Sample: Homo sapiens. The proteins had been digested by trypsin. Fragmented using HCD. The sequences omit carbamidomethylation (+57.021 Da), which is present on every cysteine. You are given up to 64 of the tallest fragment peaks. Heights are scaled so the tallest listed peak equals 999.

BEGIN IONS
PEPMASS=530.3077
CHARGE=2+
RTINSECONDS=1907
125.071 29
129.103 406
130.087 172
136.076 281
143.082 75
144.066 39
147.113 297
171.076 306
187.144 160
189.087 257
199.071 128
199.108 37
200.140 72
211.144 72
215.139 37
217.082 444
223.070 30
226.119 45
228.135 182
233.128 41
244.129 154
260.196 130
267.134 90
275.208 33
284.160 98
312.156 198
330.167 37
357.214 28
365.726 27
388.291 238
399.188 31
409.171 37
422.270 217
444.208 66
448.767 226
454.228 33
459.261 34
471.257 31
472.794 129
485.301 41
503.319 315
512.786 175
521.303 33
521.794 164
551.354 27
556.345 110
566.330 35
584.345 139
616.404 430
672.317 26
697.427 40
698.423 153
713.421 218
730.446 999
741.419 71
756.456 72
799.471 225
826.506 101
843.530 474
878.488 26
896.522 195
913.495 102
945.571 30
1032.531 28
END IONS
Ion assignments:
  147.113 y1 +K
  260.196 y2 +L
  388.291 y3 +K
  503.319 y4 +D
  616.404 y5 +I
  730.446 y6 +N
  365.726 y6²⁺
  843.530 y7 +L
  422.270 y7²⁺
  472.794 y8²⁺ +T
  217.082 b2 +N[Deamidated]T
  330.167 b3 +L
  444.208 b4 +N
  672.317 b6 +ID
  913.495 b8 +KL
  129.103 y1-H2O
  130.087 y1-NH3
  713.421 y6-NH3
  357.214 y6-NH3²⁺
  826.506 y7-NH3
  199.071 b2-H2O
  312.156 b3-H2O
  189.087 a2
  521.303 prec-H2O²⁺
  521.794 prec-NH3²⁺
  187.144 TL-CO internal
  200.140 LN-CO internal
  215.139 TL internal
  228.135 LN internal
  244.129 DK internal
  471.257 NIDK internal
Best match: N[Deamidated]TLNIDKLK (confidence 99%)
Modifications: deamidation on N1 | Formula: C46H82N12O16 | Calculated mass: 1058.5972 Da | Protein match: Nucleoporin p58/p45 (NUP58, Q9BVL2) | Position in protein: 304-312 | Precursor neutral mass: 1058.601 Da